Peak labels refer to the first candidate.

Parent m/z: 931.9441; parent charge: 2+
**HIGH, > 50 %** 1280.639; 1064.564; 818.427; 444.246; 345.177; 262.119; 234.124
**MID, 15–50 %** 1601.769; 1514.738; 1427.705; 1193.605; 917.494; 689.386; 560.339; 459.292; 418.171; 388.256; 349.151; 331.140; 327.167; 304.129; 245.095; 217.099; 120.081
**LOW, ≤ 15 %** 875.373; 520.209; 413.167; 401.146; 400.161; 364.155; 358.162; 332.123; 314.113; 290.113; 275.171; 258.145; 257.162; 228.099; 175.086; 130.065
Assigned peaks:
* 120.081 = immonium F
* 234.124 = a2
* 245.095 = b2-NH3
* 257.162 = y2-H2O
* 258.145 = y2-NH3
* 262.119 = b2
* 275.171 = y2
* 331.140 = b3-H2O
* 332.123 = b3-NH3
* 349.151 = b3
* 358.162 = VEE internal
* 388.256 = y3
* 418.171 = b4-H2O
* 459.292 = y4
* 560.339 = y5
* 689.386 = y6
* 818.427 = y7
* 917.494 = y8
* 1064.564 = y9
* 1193.605 = y10
* 1280.639 = y11
* 1427.705 = y12
* 1514.738 = y13
* 1601.769 = y14
Assignment: NFSSFSEFVEETALQK - 99%
Formula: C84H123N19O29 | Precursor mass error: +0.1 ppm | Bond coverage: 13 of 15 | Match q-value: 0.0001 | Source protein: Uncharacterized protein LOC113493066 (LOC113493066, A0A7E5VEI3) | Residues: 49-64 | Protein's organism: Trichoplusia ni | Measured neutral mass: 1861.874 Da | Order taken from the database: N1-F2, Q15-K16

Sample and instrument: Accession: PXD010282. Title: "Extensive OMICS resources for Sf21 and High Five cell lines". Species listed for the study: Spodoptera frugiperda and Trichoplusia ni. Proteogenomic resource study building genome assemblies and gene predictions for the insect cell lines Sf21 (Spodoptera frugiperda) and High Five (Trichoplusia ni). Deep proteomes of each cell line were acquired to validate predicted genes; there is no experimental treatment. Experimental condition: strain: High Five; material: cells; extract: tryptic peptides, high pH reversed-phase prefractionated; method: MaxQuant Andromeda peak list, HCD FTMS. Digested with trypsin. Charge deconvolution was applied to those fragments whose charge was readable.